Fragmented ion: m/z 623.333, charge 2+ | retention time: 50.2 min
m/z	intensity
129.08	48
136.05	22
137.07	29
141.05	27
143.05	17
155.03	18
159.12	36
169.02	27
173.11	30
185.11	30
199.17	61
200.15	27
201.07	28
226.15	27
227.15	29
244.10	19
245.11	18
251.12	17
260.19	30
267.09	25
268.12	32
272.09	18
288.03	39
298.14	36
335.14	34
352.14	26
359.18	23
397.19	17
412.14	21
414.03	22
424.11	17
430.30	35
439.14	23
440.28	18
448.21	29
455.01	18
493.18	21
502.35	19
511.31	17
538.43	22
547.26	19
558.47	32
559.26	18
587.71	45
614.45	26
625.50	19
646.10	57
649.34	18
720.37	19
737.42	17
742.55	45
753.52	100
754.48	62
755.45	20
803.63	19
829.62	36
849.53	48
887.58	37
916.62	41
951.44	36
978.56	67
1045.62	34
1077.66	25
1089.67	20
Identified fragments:
mz,ion
136.05,imm Y
137.07,y1-18
141.05,a2
155.03,y1
169.02,b2
226.15,y2
268.12,b3
397.19,b4
502.35,y4
614.45,precursor-18^2+
649.34,y5
720.37,y6
849.53,y7
978.56,y8
1077.66,y9
Candidates:
#1 APVEEAFLYAK(+8) (99%)
Modified residues: a heavy SILAC label on K11; Matched intensity: 22%; Source protein: Xaa-Pro aminopeptidase 3 (XPNPEP3, Q9NQH7); Protein's organism: Homo sapiens; Observed mass: 1244.651 Da; Residues the ladder does not order: A1-P2, L8-Y9

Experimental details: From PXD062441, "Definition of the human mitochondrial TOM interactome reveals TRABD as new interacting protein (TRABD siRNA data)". The sample comes from Homo sapiens. Sample details: strain: HEK293 Flp-In T-REx; material: whole cell lysate; medium: SILAC DMEM high glucose with 10% dialyzed FBS; time: 72 h after siRNA transfection; silac mix: TRABD siRNA versus non-targeting siRNA. Proteolytic enzyme: trypsin. Instrument: Orbitrap Ascend; fragmentation: HCD. Low-resolution MS/MS; allow 0.5 m/z on fragment masses.